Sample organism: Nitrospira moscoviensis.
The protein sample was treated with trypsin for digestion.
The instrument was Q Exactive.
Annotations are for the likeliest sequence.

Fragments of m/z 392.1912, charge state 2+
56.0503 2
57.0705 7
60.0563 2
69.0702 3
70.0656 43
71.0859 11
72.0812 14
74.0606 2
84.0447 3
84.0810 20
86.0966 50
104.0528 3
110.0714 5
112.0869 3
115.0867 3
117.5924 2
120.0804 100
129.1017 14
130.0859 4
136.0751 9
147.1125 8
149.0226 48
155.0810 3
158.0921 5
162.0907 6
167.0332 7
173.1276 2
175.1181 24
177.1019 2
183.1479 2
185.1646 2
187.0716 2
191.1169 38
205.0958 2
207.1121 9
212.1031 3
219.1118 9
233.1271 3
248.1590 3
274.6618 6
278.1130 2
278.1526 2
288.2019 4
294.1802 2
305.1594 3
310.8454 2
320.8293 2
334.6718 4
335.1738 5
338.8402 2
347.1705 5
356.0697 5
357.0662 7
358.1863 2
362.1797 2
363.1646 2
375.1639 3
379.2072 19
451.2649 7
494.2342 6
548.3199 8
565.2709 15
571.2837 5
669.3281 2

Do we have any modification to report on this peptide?
No modification to report.

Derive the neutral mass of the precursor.
Mass (neutral) 782.368 Da, computed as (m/z − 1.00728) × 2.

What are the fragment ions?
immonium R-NH3 (112.0869) | immonium F (120.0804) | y1-NH3 (158.0921) | y1 (175.1181) | a2 (191.1169) | b2 (219.1118) | y2-NH3 (305.1594) | y3-NH3 (362.1797) | y3 (379.2072) | y4 (494.2342) | y5 (565.2709)

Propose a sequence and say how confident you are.
AFADGFR
Match probability: 90%

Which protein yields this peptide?
Putative site-specific recombinase transmembrane protein (NITMOv2_1330, A0A0K2G9Y1), residues 205 to 211.

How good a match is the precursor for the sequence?
Calculated m/z 392.1928 implies an error of -4.2 ppm.

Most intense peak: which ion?
m/z 120.0804 is labelled immonium F, which refers to the immonium ion of phenylalanine.

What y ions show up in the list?
y1, y3, y4 and y5.